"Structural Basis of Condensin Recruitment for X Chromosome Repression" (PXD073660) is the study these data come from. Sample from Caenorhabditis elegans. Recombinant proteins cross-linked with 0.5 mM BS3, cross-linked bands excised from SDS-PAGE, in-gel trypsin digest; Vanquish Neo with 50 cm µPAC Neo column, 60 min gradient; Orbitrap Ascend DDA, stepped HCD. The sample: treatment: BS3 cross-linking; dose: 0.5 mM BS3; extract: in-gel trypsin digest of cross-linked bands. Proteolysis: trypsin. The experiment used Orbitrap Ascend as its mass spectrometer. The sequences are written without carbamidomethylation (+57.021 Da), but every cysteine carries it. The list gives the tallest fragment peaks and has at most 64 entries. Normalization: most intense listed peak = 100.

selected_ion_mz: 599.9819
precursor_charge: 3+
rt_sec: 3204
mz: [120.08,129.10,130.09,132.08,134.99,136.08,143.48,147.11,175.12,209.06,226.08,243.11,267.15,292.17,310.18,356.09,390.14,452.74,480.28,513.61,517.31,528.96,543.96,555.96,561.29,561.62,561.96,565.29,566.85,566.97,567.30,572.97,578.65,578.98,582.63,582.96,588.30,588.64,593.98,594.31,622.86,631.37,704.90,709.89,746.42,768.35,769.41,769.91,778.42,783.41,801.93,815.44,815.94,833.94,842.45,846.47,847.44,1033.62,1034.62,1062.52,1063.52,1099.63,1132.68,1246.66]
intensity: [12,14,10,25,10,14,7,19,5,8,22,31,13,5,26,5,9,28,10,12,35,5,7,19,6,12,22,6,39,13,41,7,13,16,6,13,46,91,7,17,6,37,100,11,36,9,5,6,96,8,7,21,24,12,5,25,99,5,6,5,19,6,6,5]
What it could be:
  NQM[Oxidation]FEVGNRLLGIYK	99%
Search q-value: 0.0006; Species: Caenorhabditis elegans; Neutral mass: 1796.924 Da
Fragment matches: Imm-F at 120.08 | y1-H2O at 129.10 | y1-NH3 at 130.09 | Imm-Y at 136.08 | y1 at 147.11 | b2-NH3 at 226.08 | b2 at 243.11 | y2-H2O at 292.17 | y2 at 310.18 | b3 at 390.14 | y4 at 480.28 | y9++ at 517.31 | y10++ at 566.85 | prec-CH4SO+++ at 578.65 | prec-CH4SO+++ 13C at 578.98 | prec-H2O+++ at 593.98 | prec-NH3+++ at 594.31 | y11++ at 631.37 | y12++ at 704.90 | y13-CH4SO++ at 746.42 | y13-H2O++ at 769.41 | y13-NH3++ at 769.91 | y13++ at 778.42 | y14-NH3++ at 833.94 | y14++ at 842.45 | y9 at 1033.62 | y9 13C at 1034.62 | y10 at 1132.68